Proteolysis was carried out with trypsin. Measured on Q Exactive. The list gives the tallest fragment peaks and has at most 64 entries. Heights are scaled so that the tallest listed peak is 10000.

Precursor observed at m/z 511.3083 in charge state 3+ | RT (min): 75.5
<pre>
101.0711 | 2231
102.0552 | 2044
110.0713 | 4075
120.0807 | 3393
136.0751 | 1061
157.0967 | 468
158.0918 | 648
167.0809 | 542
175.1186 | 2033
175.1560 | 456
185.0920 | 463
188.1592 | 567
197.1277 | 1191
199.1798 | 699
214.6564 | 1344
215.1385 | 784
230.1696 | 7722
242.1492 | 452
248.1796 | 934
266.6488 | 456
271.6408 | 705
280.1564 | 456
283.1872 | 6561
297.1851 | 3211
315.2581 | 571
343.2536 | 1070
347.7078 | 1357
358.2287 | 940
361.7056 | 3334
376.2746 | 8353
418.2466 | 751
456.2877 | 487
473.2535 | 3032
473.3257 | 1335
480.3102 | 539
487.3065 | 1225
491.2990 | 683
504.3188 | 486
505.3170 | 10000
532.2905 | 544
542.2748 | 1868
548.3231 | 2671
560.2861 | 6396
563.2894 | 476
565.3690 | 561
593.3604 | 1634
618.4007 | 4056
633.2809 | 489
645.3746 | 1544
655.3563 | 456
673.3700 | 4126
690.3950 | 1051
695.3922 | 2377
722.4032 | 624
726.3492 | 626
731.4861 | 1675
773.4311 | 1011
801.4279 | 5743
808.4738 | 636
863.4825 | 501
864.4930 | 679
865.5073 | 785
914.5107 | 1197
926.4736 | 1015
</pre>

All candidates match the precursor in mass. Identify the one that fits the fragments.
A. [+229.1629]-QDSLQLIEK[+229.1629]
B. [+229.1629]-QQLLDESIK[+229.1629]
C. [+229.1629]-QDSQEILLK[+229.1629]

Answer: A

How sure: very high
Peak labels: 505.3170: y2+; 376.2746: y1+; 230.1696: whole tag; 560.2861: b3+; 801.4279: b5+; 673.3700: b4+; 618.4007: y3+; 473.2535: b2+; 101.0711: Q immonium; 102.0552: E immonium; 542.2748: b3-H2O+; 731.4861: y4+; 645.3746: a4+; 487.3065: y2-H2O+; 914.5107: b6+; 773.4311: a5+; 358.2287: b1+; 532.2905: a3+; 655.3563: b4-H2O+; 242.1492: internal LQ